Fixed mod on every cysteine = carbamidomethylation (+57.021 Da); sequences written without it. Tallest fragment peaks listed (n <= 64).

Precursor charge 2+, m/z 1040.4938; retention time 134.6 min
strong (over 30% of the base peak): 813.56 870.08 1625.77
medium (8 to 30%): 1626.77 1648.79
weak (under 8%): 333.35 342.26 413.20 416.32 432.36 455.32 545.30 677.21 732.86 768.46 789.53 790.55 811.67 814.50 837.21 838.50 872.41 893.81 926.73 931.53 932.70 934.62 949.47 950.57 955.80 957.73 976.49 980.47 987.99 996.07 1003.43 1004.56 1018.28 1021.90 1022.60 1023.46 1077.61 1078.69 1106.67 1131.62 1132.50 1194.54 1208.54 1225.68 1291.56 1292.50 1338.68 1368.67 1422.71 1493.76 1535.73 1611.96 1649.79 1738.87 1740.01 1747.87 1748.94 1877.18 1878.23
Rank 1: DIILPCCMQCPFIVEGK (confidence 99%)
Chemical formula: C90H146N22O26S4 | Calculated monoisotopic mass: 2078.9661 Da | Backbone bonds with an ion: 11 of 16 | Observed mass: 2078.973 Da
Interpreted peaks:
342.26	b3
432.36	y4
455.32	b4
789.53	y7
790.55	y7 iso1
813.56	y13²⁺
870.08	y14²⁺
926.73	y15²⁺
949.47	y8
950.57	y8 iso1
1077.61	y9
1078.69	y9 iso1
1131.62	b9
1132.50	b9 iso1
1208.54	y10
1291.56	b10
1292.50	b10 iso1
1368.67	y11
1535.73	b12
1625.77	y13
1626.77	y13 iso1
1648.79	b13
1649.79	b13 iso1
1738.87	y14
1740.01	y14 iso1
1747.87	b14
1748.94	b14 iso1

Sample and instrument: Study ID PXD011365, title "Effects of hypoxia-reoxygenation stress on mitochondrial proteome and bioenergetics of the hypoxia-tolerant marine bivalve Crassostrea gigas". organism=Magallana gigas. Protein digestion was performed with trypsin. Dissociation method: CID. MS2 resolution: low (0.5 m/z tolerance).